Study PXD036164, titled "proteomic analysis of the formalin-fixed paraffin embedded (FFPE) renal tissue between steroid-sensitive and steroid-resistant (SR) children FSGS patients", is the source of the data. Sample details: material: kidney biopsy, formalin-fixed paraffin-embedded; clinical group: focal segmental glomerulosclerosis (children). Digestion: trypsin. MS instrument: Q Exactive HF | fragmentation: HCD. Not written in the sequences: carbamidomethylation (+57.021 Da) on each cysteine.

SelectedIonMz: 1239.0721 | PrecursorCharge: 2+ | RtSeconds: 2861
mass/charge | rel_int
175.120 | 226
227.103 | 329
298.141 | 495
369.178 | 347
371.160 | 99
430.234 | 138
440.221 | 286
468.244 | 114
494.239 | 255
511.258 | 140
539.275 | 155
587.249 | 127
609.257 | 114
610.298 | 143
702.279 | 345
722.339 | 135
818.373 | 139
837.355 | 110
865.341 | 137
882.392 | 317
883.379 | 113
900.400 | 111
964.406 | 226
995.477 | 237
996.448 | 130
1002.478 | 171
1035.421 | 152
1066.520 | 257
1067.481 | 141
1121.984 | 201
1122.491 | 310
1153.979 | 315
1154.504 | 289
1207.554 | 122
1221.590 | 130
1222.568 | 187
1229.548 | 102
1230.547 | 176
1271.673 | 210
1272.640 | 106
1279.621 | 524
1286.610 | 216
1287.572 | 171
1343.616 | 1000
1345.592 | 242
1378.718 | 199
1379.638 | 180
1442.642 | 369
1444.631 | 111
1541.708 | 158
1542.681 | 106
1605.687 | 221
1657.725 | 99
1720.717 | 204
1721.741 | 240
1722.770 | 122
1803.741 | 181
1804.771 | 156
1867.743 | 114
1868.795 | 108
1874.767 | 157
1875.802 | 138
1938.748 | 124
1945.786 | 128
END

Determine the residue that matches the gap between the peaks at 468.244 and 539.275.
The separation is 71.031, consistent with alanine (A) at residue mass 71.037.

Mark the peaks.
y1 = 175.12; y4 = 494.24; y5 = 609.26; y6 = 722.34; y7 = 882.39; y8 = 995.48; y9 = 1066.52; y10 = 1229.55; y11 = 1286.61; y12 = 1343.62; b5 = 468.24; b6 = 539.28; y7-NH3 = 865.34; y12-CH4SO = 1279.62; y18-H2O++ = 996.45; prec-NH3++ = 1230.55; int. PEA = 298.14; int. PEAA = 369.18; int. PEAAAM(ox) = 587.25

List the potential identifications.
AVPEAAAM(ox)DYVGGYALCLDM(ox)TAR (99%)

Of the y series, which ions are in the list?
y1, y4, y5, y6, y7, y8, y9, y10, y11 and y12.